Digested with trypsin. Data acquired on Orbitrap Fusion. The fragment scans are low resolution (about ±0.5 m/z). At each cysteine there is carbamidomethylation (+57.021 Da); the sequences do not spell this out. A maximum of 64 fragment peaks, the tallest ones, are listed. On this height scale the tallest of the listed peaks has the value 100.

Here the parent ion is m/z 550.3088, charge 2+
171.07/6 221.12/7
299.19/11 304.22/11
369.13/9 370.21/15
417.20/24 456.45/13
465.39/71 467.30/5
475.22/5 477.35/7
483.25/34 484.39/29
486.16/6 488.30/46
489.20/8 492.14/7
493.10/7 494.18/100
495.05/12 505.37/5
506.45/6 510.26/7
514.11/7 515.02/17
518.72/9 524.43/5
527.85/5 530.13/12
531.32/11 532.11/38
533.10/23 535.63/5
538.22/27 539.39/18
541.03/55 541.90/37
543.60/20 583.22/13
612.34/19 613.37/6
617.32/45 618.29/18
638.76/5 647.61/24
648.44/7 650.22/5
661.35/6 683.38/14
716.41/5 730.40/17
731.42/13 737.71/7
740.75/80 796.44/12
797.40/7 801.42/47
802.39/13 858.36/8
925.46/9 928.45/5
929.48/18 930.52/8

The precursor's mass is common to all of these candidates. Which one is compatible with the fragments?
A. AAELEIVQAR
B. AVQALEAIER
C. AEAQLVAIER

Choose B, AVQALEAIER. Counting the matched b and y ions gives 3 for A, 17 for B and 8 for C.

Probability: 0.99
What each peak is: {"b2": 171.07, "b3": 299.19, "y2": 304.22, "b4": 370.21, "y3": 417.20, "y8(2+)": 465.39, "b5": 483.25, "y4": 488.30, "y4+i": 489.20, "y9(2+)": 515.02, "prec-H2O(2+)": 541.03, "b6": 612.34, "b6+i": 613.37, "y5": 617.32, "y5+i": 618.29, "b7": 683.38, "y6": 730.40, "b8": 796.44, "b8+i": 797.40, "y7": 801.42, "y7+i": 802.39, "b9": 925.46, "y8": 929.48, "y8+i": 930.52}